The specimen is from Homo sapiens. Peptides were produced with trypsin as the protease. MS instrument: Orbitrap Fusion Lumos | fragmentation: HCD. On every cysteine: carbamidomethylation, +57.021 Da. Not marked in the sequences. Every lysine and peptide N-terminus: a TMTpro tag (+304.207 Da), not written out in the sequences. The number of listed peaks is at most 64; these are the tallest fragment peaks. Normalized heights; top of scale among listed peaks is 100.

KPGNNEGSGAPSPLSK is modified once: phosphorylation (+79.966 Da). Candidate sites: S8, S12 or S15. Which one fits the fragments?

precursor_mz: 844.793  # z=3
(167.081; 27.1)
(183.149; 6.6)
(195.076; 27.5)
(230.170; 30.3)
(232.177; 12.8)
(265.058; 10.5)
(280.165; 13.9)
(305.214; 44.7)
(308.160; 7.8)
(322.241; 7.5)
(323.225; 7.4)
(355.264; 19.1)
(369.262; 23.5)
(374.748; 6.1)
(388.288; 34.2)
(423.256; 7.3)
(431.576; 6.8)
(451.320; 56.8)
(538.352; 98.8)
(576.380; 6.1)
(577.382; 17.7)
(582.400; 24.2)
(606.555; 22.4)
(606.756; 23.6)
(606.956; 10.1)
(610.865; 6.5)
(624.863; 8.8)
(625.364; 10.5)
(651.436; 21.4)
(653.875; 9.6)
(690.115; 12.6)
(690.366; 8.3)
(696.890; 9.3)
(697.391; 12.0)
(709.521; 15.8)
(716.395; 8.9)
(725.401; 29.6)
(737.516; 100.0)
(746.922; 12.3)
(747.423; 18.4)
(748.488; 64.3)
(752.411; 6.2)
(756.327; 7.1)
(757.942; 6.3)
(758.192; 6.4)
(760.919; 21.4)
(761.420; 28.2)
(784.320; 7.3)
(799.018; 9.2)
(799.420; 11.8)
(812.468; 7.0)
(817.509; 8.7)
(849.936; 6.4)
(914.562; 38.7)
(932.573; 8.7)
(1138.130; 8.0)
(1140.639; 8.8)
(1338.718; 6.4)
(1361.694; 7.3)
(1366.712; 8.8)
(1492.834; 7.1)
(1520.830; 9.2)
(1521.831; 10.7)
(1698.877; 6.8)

Placement on S12 fits y(2) at 538.352, y(3) at 651.436 and y(4) at 748.488; placement on S15 does not. For b(8)(2+) at 696.890, b(9)(2+) at 725.401 and b(10)(2+) at 760.919, S12 gives a match and placement on S8 gives none. It is on S12, making the peptide KPGNNEGSGAPS(ph)PLSK.

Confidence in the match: almost certain
Assignments: 451.32 y(1), 538.35 y(2), 651.44 y(3), 748.49 y(4), 374.75 y(4)(2+), 737.52 b(1), 369.26 b(1)(2+), 624.86 b(6)(2+), 696.89 b(8)(2+), 725.40 b(9)(2+), 1520.83 b(10), 760.92 b(10)(2+), 817.51 y(5)-H3PO4, 914.56 y(6)-H3PO4, 716.40 b(9)-H2O(2+), 752.41 b(10)-NH3(2+), 709.52 a(1), 1492.83 a(10), 265.06 int PS(ph), 305.21 tag ion, 625.36 b(6)(2+) M+1, 697.39 b(8)(2+) M+1, 761.42 b(10)(2+) M+1, 1521.83 b(10) M+1